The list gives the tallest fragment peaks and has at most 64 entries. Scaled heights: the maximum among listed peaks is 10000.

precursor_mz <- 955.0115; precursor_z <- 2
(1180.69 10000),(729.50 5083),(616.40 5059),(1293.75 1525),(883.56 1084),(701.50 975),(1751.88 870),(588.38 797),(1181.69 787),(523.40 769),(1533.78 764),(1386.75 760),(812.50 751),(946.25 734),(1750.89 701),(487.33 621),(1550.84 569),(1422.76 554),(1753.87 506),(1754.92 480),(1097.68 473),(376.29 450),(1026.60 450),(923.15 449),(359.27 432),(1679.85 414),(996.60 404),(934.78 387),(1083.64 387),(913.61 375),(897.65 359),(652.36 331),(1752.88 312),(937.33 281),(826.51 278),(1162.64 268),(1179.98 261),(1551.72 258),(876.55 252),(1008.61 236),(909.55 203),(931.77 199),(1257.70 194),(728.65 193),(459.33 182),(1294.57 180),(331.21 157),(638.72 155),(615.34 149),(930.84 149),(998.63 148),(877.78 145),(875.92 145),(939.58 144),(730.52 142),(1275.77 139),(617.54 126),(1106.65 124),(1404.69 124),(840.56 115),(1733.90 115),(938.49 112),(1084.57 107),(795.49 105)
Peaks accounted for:
y1 376.29
y2 523.40
y3 652.36
y4 812.50
y5 883.56
y6 996.60
y7 1083.64
y8 1180.69
y9 1293.75
y10 1422.76
y11 1550.84
b2 487.33
b3 616.40
b4 729.50
b5 826.51
b6 913.61
b7 1026.60
b8 1097.68
b9 1257.70
b10 1386.75
b11 1533.78
y8-H2O 1162.64
y9-H2O 1275.77
b7-H2O 1008.61
a2 459.33
a3 588.38
a4 701.50
parent-H2O++ 946.25
b3 isotope 617.54
b4 isotope 730.52
y7 isotope 1084.57
y8 isotope 1181.69
y9 isotope 1294.57
y11 isotope 1551.72
Ranking:
1) (tmt)-EQEIPSLAC(cam)EFK(tmt) (very high)
PTMs: a TMT 6/10/11-plex tag on the N-terminus, carbamidomethylation on C9 and a TMT 6/10/11-plex tag on K12; Molecular formula: C79[13C]8H139N17[15N]2O26S; Calculated monoisotopic mass: 1908.0068 Da; Precursor mass error: +0.8 ppm; Explained intensity: 81%; Source protein: Ectopic P granules protein 5 homolog (EPG5, Q9HCE0); Position in protein: 45-56; Protein's organism: Homo sapiens

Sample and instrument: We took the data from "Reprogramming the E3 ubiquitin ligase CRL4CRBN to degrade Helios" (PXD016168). Sample from Homo sapiens. Experimental condition: run type: fraction series; strain: Jurkat; material: cells; health: T-cell acute lymphoblastic leukemia cell line; time: 4 hours; tmt channels: vehicle (DMSO) x3, ALV1 1 µM, ALV2 1 µM; fraction: 9. The sample was digested using trypsin. Recorded with CID fragmentation (instrument: Orbitrap Fusion Lumos). Low-resolution MS/MS; allow 0.5 m/z on fragment masses.